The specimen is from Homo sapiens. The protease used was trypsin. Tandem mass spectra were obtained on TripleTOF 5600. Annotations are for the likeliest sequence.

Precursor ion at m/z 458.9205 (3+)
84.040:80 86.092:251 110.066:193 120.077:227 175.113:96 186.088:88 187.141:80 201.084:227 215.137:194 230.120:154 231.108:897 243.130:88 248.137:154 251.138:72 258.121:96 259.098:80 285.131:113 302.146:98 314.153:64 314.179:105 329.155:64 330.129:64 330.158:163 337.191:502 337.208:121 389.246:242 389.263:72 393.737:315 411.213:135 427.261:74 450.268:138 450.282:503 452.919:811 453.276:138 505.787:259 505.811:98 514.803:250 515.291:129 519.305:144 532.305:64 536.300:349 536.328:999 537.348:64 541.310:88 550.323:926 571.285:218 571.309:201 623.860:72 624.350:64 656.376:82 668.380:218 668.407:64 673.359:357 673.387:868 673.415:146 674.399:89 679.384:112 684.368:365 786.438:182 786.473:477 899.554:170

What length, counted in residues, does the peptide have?
It has 11 residues.

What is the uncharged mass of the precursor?
Mass (neutral) 1373.740 Da, computed as (m/z − 1.00728) × 3.

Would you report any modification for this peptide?
No, nothing to report.

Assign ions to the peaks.
536.33: y4, 550.32: y9++, 673.39: y5, 452.92: prec-H2O+++, 450.28: y7++, 337.19: y5++, 786.47: y6, 684.37: b6-H2O, 393.74: y6++, 514.80: y8++, 571.29: b5-H2O, 899.55: y7, 248.14: a2, 519.31: y4-NH3, 258.12: b2-H2O, 541.31: y9-H2O++, 427.26: int. AEIL, 623.86: y10++

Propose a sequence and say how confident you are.
#1 QFAEILHFTLR (0.99)

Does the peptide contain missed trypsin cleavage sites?
The peptide contains none.